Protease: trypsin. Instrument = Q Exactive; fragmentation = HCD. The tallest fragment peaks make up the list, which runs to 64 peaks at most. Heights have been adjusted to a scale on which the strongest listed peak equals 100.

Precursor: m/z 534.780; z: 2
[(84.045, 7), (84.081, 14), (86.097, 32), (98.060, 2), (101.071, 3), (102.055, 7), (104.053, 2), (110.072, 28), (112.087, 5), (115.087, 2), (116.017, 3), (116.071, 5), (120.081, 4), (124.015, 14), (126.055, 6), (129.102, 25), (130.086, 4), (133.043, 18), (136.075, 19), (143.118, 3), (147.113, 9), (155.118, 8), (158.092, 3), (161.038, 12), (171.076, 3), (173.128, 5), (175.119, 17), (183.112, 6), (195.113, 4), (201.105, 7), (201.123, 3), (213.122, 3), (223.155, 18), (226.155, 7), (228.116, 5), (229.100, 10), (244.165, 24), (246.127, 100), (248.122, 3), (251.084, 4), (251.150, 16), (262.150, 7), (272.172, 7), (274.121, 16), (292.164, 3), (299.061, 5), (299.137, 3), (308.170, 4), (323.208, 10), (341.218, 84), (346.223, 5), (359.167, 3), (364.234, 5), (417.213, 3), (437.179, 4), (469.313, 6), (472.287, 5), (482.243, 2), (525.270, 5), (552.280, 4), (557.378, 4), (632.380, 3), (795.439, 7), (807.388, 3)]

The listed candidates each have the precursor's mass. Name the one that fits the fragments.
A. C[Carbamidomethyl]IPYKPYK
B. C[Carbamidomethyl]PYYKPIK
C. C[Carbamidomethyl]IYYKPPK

Final answer: C, C[Carbamidomethyl]IYYKPPK.

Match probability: 99%
Peak identities: K-17 immonium at 84.081; L/I immonium at 86.097; y1-18 at 129.102; y1-17 at 130.086; a1 at 133.043; Y immonium at 136.075; y1 at 147.113; int. PP at 195.113; y2-18 at 226.155; y2 at 244.165; a2 at 246.127; b2 at 274.121; int. YK at 292.164; y3-18 at 323.208; y3 at 341.218; y4 at 469.313; int. YYKP at 552.280; y5 at 632.380; y6 at 795.439; b6-18 at 807.388